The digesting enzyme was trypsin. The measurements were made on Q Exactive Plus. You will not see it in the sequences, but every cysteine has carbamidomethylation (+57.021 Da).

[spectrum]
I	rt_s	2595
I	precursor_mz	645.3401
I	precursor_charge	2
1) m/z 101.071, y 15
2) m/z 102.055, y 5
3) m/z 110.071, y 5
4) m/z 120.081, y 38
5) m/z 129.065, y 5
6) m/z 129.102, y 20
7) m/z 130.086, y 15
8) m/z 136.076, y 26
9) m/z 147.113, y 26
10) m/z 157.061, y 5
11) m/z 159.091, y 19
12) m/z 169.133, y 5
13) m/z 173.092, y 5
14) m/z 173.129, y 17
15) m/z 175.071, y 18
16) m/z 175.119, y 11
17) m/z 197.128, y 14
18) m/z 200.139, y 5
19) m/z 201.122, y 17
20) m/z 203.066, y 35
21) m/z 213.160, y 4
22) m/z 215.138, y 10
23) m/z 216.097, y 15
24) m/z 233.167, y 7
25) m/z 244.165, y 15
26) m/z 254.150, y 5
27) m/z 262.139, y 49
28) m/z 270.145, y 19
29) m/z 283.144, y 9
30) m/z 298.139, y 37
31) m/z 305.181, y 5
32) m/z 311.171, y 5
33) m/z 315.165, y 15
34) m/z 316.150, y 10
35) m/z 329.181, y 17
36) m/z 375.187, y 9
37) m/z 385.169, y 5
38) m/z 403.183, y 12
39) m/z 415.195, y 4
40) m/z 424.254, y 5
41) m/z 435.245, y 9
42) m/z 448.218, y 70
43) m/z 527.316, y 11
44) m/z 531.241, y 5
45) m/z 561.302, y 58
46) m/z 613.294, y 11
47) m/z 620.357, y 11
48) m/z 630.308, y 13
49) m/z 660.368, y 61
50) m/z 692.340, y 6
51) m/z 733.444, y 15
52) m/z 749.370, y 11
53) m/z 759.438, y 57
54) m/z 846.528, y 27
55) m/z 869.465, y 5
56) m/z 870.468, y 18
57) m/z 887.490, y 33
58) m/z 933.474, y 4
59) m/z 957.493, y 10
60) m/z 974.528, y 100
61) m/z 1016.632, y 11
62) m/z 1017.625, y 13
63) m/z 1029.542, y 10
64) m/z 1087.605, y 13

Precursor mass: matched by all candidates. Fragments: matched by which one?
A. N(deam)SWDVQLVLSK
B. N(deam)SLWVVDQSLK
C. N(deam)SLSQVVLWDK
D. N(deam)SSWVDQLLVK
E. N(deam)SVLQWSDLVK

Option: C; peptide: N(deam)SLSQVVLWDK.

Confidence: near certain, 98%
Peak labels:
ion	m/z
imm(Q)	101.071
y1-H2O+	129.102
y1-NH3+	130.086
y1+	147.113
imm(W)	159.091
internal SL-CO	173.129
a2+	175.071
internal SL	201.122
b2+	203.066
internal VL	213.160
internal SQ	216.097
y2+	262.139
b3-H2O+	298.139
internal LSQ-H2O	311.171
internal SQV	315.165
b3+	316.150
internal LSQ	329.181
a4+	375.187
b4-H2O+	385.169
b4+	403.183
internal LWD	415.195
y7-H2O++	435.245
y3+	448.218
b5+	531.241
y4+	561.302
b6+	630.308
y5+	660.368
y6+	759.438
y7-NH3+	870.468
y7+	887.490
y8-NH3+	957.493
y8+	974.528
y9+	1087.605